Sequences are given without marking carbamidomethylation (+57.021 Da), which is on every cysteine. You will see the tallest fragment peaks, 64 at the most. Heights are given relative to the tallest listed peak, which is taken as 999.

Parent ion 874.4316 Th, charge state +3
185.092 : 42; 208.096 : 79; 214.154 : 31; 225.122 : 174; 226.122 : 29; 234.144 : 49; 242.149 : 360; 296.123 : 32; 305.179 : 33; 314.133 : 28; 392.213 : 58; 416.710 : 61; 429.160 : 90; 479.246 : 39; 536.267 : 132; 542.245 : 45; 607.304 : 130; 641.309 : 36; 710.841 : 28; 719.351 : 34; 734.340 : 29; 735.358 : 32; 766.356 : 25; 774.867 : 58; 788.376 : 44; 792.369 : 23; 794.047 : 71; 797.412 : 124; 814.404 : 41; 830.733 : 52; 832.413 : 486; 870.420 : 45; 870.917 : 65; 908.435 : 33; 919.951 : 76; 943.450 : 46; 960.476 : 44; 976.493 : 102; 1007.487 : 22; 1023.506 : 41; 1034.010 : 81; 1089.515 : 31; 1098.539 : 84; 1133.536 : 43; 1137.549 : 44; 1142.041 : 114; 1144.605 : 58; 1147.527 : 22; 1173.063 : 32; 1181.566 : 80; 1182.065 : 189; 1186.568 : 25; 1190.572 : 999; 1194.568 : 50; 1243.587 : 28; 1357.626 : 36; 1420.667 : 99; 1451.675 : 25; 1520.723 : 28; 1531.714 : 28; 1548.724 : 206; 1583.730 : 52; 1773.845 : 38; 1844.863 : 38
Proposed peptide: IQPSEDIVRPENGPEQPQAGSSASK (prob. 99%)
Modified residues: none
Mass error: +0.0 ppm
Explained intensity: 78%
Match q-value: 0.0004
Protein: Sodium- and chloride-dependent GABA transporter 1 (Slc6a1, P31648)
Precursor neutral mass: 2620.273 Da
Peak identities:
185.092 : 42 = int. PS; 208.096 : 79 = none; 214.154 : 31 = a2; 225.122 : 174 = b2-NH3; 226.122 : 29 = none; 234.144 : 49 = y2; 242.149 : 360 = b2; 296.123 : 32 = int. PSE-H2O; 305.179 : 33 = y3; 314.133 : 28 = int. PSE; 392.213 : 58 = y4; 416.710 : 61 = y9²⁺; 429.160 : 90 = int. PSED; 479.246 : 39 = y5; 536.267 : 132 = y6; 542.245 : 45 = int. PSEDI; 607.304 : 130 = y7; 641.309 : 36 = int. PSEDIV; 710.841 : 28 = none; 719.351 : 34 = none; 734.340 : 29 = none; 735.358 : 32 = y8; 766.356 : 25 = b7-NH3; 774.867 : 58 = none; 788.376 : 44 = none; 792.369 : 23 = y16²⁺; 794.047 : 71 = y23³⁺; 797.412 : 124 = none; 814.404 : 41 = y9-H2O; 830.733 : 52 = none; 832.413 : 486 = y9; 870.420 : 45 = y17²⁺; 870.917 : 65 = y17²⁺ M+1; 908.435 : 33 = none; 919.951 : 76 = y18²⁺; 943.450 : 46 = y10-NH3; 960.476 : 44 = y10; 976.493 : 102 = y19²⁺; 1007.487 : 22 = none; 1023.506 : 41 = none; 1034.010 : 81 = y20²⁺; 1089.515 : 31 = y11; 1098.539 : 84 = y21²⁺; 1133.536 : 43 = y22-NH3²⁺; 1137.549 : 44 = none; 1142.041 : 114 = y22²⁺; 1144.605 : 58 = none; 1147.527 : 22 = none; 1173.063 : 32 = none; 1181.566 : 80 = y23-H2O²⁺; 1182.065 : 189 = y23-NH3²⁺; 1186.568 : 25 = y12; 1190.572 : 999 = y23²⁺; 1194.568 : 50 = b23²⁺; 1243.587 : 28 = y13; 1357.626 : 36 = y14; 1420.667 : 99 = none; 1451.675 : 25 = none; 1520.723 : 28 = none; 1531.714 : 28 = none; 1548.724 : 206 = none; 1583.730 : 52 = y16; 1773.845 : 38 = none; 1844.863 : 38 = none

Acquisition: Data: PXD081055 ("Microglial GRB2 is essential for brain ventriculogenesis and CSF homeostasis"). The sample derives from Mus musculus. Sample conditions: material: whole brain; genotype: wild type (Grb2 fl/fl control). Protein cleavage by trypsin. The fragmentation method was HCD, and the measurements were made on Q Exactive Plus.